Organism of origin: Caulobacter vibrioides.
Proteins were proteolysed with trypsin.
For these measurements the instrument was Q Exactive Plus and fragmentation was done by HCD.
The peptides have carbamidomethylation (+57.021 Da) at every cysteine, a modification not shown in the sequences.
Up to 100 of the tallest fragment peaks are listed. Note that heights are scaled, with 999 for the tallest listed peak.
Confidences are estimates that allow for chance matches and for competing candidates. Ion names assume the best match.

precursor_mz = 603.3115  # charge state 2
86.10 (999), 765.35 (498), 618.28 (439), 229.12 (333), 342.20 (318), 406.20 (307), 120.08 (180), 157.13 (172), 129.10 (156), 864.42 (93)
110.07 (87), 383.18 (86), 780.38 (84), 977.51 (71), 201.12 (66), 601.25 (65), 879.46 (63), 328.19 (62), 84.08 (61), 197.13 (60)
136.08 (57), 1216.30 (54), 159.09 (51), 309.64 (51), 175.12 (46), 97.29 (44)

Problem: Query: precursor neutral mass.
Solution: M = (m/z − 1.00728) × 2 = 1204.608 Da.

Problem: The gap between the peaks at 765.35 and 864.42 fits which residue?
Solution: For a gap of 99.07, the match is valine (V), with residue mass 99.07.

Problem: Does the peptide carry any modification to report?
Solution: The answer is no.

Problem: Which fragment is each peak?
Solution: 175.12 [y1 +R] | 406.20 [y4 +GSS] | 618.28 [y6 +PD] | 309.64 [y6(2+)] | 765.35 [y7 +F] | 383.18 [y7(2+)] | 864.42 [y8 +V] | 977.51 [y9 +L] | 229.12 [b2 +ID] | 342.20 [b3 +L] | 601.25 [y6-17] | 201.12 [a2] | 328.19 [internal DLV] | 86.10 [imm L/I] | 120.08 [imm F]

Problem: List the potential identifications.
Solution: IDLVFPDGSSR (99%)

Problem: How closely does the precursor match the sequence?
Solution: The calculated m/z comes out at 603.3117, for an error of -0.3 ppm.